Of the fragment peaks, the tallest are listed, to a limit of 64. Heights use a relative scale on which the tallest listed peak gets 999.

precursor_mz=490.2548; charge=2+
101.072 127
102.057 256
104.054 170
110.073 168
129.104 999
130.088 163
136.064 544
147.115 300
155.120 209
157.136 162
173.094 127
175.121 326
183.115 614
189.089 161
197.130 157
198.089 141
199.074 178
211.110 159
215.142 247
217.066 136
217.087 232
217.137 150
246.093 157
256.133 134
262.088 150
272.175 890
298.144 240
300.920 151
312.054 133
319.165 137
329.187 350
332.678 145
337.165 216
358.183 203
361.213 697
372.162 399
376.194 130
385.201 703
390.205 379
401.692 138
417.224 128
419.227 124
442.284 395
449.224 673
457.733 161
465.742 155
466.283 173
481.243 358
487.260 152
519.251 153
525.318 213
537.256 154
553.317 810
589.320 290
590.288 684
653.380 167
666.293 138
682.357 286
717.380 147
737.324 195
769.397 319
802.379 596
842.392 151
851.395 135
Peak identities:
- 147.12: y1 +K
- 466.28: y3 +YR
- 553.32: y4 +S
- 682.36: y5 +E
- 769.40: y6 +S
- 385.20: y6(2+)
- 211.11: b2 +[Gln->pyro-Glu]-QV
- 298.14: b3 +S
- 129.10: y1-H2O
- 130.09: y1-NH3
- 332.68: y5-H2O(2+)
- 376.19: y6-H2O(2+)
- 183.12: a2
- 481.24: parent-H2O(2+)
- 101.07: imm. Q
- 102.06: imm. E
Hits:
1. [Gln->pyro-Glu]-QVSESYRK (high)
Chemical formula: C42H66N12O15 | Monoisotopic mass: 978.4771 Da | Intensity explained: 32% | Bond coverage: 5 of 7 | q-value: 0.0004 | Observed mass: 978.495 Da
Probably co-isolated: ELM[Oxidation]AEAGDK [z=2] - y3 319.17, y4 390.21, y5 519.25, y6 590.29, y7 737.32

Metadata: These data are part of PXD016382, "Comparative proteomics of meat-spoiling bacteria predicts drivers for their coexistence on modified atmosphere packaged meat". Recorded for this sample: material: bacterial cells; medium: meat simulation medium; time: exponential growth phase. The protease here was trypsin. These are HCD spectra acquired on Q Exactive HF-X.